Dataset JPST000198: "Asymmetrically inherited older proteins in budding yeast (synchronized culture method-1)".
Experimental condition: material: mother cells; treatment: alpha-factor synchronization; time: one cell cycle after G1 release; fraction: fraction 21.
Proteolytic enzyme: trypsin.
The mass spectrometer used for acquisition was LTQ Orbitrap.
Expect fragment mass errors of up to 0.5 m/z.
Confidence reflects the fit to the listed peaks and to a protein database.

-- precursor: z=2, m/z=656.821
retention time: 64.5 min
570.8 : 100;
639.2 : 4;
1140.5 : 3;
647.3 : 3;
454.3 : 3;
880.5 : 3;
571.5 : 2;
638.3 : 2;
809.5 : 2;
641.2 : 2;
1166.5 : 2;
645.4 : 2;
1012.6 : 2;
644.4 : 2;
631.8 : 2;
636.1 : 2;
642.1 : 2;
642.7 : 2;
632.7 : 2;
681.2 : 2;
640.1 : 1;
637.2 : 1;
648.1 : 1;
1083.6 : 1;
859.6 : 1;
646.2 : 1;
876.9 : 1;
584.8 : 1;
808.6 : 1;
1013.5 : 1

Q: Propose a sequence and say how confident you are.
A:
1. TAPYAQNIFC(cam)K 0.99

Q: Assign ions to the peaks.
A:
y3 +FC(cam)K: 454.3
y6 +QNI: 809.5
y7 +A: 880.5
y9 +PY: 1140.5
y9++: 570.8

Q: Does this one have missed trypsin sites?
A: No site was missed.

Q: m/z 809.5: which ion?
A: What appears at m/z 809.5 is y6, namely the last 6 residues (QNIFCK), charge 1+.